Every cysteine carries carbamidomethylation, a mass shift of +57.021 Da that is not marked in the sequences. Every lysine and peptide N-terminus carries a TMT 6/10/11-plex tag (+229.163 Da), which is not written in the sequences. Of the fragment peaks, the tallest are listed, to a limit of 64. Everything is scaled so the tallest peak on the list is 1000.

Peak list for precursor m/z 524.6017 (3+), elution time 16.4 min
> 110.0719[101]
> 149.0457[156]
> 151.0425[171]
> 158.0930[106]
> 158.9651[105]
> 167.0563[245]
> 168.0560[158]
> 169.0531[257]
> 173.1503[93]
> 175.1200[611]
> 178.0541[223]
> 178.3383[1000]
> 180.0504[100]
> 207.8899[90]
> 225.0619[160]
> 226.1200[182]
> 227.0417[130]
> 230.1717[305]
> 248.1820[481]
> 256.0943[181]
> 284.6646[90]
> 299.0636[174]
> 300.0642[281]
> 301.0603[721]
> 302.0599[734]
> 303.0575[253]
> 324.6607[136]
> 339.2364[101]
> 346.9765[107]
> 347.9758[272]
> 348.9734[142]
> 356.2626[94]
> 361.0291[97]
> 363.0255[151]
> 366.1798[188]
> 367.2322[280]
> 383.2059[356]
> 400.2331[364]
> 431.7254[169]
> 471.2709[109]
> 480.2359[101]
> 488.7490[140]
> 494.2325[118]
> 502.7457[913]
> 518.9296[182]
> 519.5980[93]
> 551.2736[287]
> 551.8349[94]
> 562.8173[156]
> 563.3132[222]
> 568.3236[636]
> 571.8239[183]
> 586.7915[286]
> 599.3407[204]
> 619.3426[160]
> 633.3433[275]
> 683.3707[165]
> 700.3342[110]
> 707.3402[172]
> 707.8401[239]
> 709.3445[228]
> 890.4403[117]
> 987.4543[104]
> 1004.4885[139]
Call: TRECNNPAPQR (secure)
PTMs: only the fixed ones
Monoisotopic mass: 1570.7837 Da
Mass error: -0.3 ppm
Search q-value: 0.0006
Order not fixed by the main ion series: T1-N5, P9-Q10
Peak labels:
- 158.0930: y(1)-17
- 175.1200: y(1)
- 230.1717: whole tag
- 284.6646: y(5)^2
- 383.2059: y(3)-17
- 400.2331: y(3)
- 471.2709: y(4)
- 494.2325: b(6)-17^2
- 502.7457: b(6)^2
- 518.9296: p-17^3
- 551.2736: b(7)^2
- 568.3236: y(5)
- 586.7915: b(8)^2
- 599.3407: b(3)-17
- 890.4403: b(5)
- 987.4543: b(6)-17
- 1004.4885: b(6)

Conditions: Species listed for the study: Homo sapiens and Rattus norvegicus. The proteins had been digested by trypsin. MS instrument: Orbitrap Fusion Lumos | fragmentation: HCD.